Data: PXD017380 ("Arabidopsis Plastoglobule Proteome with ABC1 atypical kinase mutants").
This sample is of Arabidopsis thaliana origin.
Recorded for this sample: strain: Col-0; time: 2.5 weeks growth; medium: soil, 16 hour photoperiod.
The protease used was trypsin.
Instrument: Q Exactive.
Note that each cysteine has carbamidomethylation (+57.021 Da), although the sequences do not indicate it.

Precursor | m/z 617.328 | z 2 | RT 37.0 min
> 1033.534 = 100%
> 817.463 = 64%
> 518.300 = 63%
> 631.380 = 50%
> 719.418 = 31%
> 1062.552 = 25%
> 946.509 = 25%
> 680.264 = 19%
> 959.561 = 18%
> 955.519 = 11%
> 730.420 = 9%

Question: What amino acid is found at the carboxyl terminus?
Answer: Lysine (K)

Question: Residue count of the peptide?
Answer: The peptide is 11 residues long.

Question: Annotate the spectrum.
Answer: 518.300 is y5, 631.380 is y6, 817.463 is y7, 946.509 is y8, 1033.534 is y9

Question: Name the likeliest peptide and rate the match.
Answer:
#1 SLSEWIGSNLK (99%)